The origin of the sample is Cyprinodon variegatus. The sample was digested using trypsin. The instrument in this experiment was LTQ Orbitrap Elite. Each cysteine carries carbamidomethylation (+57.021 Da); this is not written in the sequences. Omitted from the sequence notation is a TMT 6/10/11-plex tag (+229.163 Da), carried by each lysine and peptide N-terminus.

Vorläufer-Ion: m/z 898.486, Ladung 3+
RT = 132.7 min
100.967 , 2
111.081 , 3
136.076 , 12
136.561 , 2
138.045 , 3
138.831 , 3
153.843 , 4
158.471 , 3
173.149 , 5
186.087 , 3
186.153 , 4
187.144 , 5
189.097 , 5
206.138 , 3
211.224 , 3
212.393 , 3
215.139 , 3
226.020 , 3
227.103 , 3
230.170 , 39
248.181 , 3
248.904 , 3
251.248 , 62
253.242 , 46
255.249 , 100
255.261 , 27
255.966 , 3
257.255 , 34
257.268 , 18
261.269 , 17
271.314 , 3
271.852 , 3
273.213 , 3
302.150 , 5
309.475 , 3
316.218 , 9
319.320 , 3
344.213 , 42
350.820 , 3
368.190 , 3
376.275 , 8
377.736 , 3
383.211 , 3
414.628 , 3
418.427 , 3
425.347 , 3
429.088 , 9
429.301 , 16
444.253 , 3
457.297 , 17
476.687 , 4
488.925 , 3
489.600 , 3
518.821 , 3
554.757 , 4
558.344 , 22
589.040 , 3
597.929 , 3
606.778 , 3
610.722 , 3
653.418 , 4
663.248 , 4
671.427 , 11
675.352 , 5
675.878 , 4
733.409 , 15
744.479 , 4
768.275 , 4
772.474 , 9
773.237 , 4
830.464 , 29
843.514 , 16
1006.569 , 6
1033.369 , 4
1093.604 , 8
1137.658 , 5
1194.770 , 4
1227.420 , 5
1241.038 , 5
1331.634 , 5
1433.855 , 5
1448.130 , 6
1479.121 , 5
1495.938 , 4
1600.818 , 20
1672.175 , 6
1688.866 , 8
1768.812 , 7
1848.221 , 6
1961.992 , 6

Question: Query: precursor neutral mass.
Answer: The calculation (m/z − 1.00728) × 3 returns 2692.436 Da.

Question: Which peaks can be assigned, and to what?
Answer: y1 = 376.275 | y4 = 733.409 | y5 = 830.464 | y12 = 1600.818 | b1 = 344.213 | b2 = 457.297 | b3 = 558.344 | b4 = 671.427 | b5 = 772.474 | b6 = 843.514 | b7 = 1006.569 | b8 = 1093.604 | b4-H2O = 653.418 | a1 = 316.218 | a2 = 429.301 | a5 = 744.479 | int PFG = 302.150 | imm(Y) = 136.076 | cleaved tag = 230.170

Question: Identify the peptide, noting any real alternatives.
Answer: NITLTAYSPFGSPERPPEMK (prob. 99%)